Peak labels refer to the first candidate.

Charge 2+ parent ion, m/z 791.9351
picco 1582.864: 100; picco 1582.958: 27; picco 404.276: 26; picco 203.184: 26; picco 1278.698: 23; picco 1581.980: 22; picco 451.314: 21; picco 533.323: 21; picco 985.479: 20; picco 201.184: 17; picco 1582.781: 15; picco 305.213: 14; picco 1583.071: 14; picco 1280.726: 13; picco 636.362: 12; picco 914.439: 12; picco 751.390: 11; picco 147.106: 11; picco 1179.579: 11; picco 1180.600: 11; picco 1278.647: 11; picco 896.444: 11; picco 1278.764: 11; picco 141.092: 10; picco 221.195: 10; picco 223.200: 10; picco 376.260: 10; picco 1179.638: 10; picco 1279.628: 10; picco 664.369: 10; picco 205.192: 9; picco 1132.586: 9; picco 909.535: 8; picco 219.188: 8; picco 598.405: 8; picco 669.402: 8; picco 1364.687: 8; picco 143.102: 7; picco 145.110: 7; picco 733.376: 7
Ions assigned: y1 +K(itraq8) 451.314 | y2 +F 598.405 | y3 +A 669.402 | y7 1179.579 | b1 +(itraq8)-V 404.276 | b2 +E 533.323 | b3 +M 664.369 | b4 +S 751.390 | b5 +Y 914.439 | b6 +A 985.479 | b7 +F 1132.586 | b4-H2O 733.376 | b5-H2O 896.444 | a3 636.362 | p 1582.864 | tag ion 305.213 | y7 M+1 1180.600
Assignment: (itraq8)-VEMSYAFK(itraq8) - 0.99
Modifications: an iTRAQ 8-plex tag on the N-terminus and an iTRAQ 8-plex tag on K8 | Calculated monoisotopic mass: 1581.8686 Da | Error: -8.2 ppm | Matched intensity: 51% | Backbone bonds with an ion: 7 of 7 | Measured neutral mass: 1581.856 Da

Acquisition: Species sampled: Thermococcus eurythermalis. The proteome of the piezophilic hyperthermophilic archaeon Thermococcus eurythermalis A501 was profiled to study cross-stress adaptation. This dataset covers pH adaptation: cells grown at low pH (pH 4) or high pH (pH 9), compared with optimal conditions (85°C, pH 7, 2.3% NaCl), with four replicate cultures per condition quantified by 8-plex iTRAQ. Digested with trypsin. Run on TripleTOF 5600.